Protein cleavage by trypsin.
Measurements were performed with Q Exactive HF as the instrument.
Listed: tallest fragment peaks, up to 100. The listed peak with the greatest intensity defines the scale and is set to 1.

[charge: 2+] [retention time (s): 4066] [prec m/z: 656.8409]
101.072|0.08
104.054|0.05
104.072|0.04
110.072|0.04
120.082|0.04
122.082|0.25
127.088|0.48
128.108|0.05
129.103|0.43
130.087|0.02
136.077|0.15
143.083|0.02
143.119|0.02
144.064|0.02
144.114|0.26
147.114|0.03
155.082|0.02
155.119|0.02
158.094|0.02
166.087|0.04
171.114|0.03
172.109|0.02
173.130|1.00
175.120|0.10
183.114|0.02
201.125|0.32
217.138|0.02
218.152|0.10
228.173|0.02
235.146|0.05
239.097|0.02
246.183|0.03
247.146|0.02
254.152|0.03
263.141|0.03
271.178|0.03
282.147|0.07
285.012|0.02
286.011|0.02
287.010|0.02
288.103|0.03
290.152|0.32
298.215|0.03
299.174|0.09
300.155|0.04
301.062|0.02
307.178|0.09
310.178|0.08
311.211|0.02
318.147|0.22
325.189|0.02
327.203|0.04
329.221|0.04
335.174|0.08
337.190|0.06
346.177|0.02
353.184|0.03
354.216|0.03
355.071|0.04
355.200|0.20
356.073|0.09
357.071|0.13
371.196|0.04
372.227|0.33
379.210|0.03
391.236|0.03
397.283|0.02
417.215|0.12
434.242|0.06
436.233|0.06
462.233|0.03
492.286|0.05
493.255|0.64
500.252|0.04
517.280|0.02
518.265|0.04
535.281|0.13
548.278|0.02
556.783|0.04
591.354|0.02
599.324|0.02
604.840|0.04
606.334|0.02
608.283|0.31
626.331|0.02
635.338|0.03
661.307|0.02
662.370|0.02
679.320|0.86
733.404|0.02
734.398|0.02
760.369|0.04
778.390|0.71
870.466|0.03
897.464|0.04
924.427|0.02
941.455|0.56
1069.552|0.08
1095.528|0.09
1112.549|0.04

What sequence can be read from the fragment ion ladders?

Given a precursor m/z of 656.8409 and a charge of 2+, the neutral mass equals 1311.667 Da.

y ions: C-terminus first, starting mass water plus a proton (19.018):
y1 175.120: +156.102 = R
y3 379.210: +204.090 = a gap that fits F + G (order open)
y4 436.233: +57.023 = G
y5 493.255: +57.022 = G
y6 608.283: +115.028 = D
y7 679.320: +71.037 = A
y8 778.390: +99.070 = V
y9 941.455: +163.065 = Y
y10 1112.549: +171.094 = K(+43.01)
Delta (MH+ - last y): 200.13 = a gap that fits L/I + S, or T + V (order open)

b series read N-terminus first; origin at a proton (1.007):
b2 201.125: +200.118 = a gap that fits L/I + S, or T + V (order open)
b3 372.227: +171.102 = K(+43.01)

What the steps support is {200.118}K(+43.01)YVADGG{204.090}R; they leave the rest open.

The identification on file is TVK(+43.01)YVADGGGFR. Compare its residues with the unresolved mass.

TV accounts for the 200.118 gap (calc. 200.116).
GF accounts for the 204.090 gap (calc. 204.090).
Total: 1311.657 Da calculated, 1311.667 Da from the precursor.

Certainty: highly likely, 90%
Annotated peaks:
imm F: 120.08
imm Y: 136.08
internal VA-CO: 143.12
y1-NH3: 158.09
internal VA: 171.11
a2: 173.13
y1: 175.12
b2-H2O: 183.11
b2: 201.13
internal YV-CO: 235.15
internal YV: 263.14
internal VK(+43.01): 271.18
internal K(+43.01)Y-CO: 307.18
internal K(+43.01)Y: 335.17
b3-H2O: 354.22
b3-NH3: 355.20
b3: 372.23
y3: 379.21
internal VK(+43.01)Y: 434.24
y4: 436.23
y5: 493.26
b4-H2O: 517.28
b4-NH3: 518.27
y10++: 556.78
y6: 608.28
y7-H2O: 661.31
y7: 679.32
y8: 778.39
y9-NH3: 924.43
y9: 941.46
y10-NH3: 1095.53
y10: 1112.55